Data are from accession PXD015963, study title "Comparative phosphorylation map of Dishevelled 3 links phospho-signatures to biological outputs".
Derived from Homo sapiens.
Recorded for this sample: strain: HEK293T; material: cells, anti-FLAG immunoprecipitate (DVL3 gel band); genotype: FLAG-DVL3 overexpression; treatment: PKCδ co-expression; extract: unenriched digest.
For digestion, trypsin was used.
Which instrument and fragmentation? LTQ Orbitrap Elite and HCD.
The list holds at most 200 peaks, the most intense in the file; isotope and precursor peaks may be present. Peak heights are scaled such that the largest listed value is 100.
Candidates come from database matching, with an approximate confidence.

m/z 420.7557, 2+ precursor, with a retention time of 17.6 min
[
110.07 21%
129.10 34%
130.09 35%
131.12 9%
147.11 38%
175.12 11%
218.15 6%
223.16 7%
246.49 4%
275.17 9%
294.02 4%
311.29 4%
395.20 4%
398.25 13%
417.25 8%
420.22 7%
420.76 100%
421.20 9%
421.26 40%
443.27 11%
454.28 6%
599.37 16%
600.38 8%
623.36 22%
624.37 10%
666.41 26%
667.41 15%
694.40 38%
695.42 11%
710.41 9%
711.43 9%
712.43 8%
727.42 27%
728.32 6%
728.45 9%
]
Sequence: LQRPAGAK (99%)
Molecular formula: C36H65N13O10
Monoisotopic mass: 839.4977 Da
Explained intensity: 74%
Bonds covered: 6 of 7
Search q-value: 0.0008
Precursor neutral mass: 839.497 Da
Order taken from the database: P4-A5
Identified fragments:
mz,ion
129.10,y1-H2O
130.09,y1-NH3
147.11,y1
218.15,y2
275.17,y3
398.25,b3
420.76,precursor++
421.26,precursor++ M+1
443.27,y5
599.37,y6
600.38,y6 M+1
623.36,b6
666.41,a7
667.41,a7 M+1
694.40,b7
727.42,y7